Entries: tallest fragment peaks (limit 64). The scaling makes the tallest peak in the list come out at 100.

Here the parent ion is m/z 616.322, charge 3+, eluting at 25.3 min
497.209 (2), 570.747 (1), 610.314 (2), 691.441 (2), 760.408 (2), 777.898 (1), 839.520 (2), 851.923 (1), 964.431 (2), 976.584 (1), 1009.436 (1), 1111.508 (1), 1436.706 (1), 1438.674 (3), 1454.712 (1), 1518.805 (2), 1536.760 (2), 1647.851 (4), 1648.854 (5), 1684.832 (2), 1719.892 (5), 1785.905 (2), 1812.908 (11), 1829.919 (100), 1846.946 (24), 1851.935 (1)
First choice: QAEEEREHFLK(cam)VFK (0.35)
Observed mass: 1845.944 Da
Annotation: 610.314 p-H2O^3, 691.441 y5, 1009.436 b8, 1436.706 b11-H2O, 1454.712 b11, 1518.805 y11, 1536.760 b12-NH3, 1647.851 y12, 1648.854 y12+i, 1846.946 p

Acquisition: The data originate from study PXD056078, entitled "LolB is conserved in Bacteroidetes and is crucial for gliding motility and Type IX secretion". The sample originates from Flavobacterium johnsoniae. Digest: trypsin. Data acquired on timsTOF Pro.